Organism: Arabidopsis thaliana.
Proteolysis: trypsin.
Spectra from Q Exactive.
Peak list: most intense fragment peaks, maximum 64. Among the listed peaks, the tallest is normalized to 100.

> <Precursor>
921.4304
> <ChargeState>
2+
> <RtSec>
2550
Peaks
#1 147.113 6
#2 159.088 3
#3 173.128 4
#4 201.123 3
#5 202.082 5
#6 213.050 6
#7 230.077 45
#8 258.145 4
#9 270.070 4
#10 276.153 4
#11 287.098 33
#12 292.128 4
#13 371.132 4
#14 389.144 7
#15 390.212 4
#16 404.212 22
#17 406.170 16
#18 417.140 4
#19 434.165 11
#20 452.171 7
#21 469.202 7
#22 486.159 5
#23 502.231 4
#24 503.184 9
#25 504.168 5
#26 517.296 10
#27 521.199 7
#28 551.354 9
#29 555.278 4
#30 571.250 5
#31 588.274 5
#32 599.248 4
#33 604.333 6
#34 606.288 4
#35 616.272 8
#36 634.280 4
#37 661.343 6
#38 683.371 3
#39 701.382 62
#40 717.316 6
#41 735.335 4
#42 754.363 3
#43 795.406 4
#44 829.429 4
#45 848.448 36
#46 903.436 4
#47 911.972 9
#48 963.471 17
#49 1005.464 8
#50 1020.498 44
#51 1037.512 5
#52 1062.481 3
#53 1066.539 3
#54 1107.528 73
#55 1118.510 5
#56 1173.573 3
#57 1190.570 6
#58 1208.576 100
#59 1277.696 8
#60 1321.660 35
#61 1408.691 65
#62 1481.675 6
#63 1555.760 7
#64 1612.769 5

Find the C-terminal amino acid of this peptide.
K, that is, lysine.

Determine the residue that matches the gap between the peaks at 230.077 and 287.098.
The step is 57.021; glycine (G) has residue mass 57.021 and matches it.

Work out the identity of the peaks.
y1 at 147.113, y2 at 276.153, y4 at 404.212, y5 at 517.296, y6 at 604.333, y7 at 701.382, y8 at 848.448, y9 at 963.471, y10 at 1020.498, y11 at 1107.528, y12 at 1208.576, y13 at 1321.660, y14 at 1408.691, y15 at 1555.760, y16 at 1612.769, b2 at 230.077, b3 at 287.098, b4 at 434.165, b5 at 521.199, b6 at 634.280, b7 at 735.335, y2-H2O at 258.145, y7-H2O at 683.371, y12-H2O at 1190.570, b2-NH3 at 213.050, b3-NH3 at 270.070, b4-NH3 at 417.140, b5-H2O at 503.184, b5-NH3 at 504.168, b6-H2O at 616.272, b7-H2O at 717.316, a2 at 202.082, a4 at 406.170, a6 at 606.288, int SL-CO at 173.128, int SL at 201.123, int GFS at 292.128, int PSLGAE at 555.278

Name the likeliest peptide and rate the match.
NDGFSLTSGDFPSLGAEK, 99%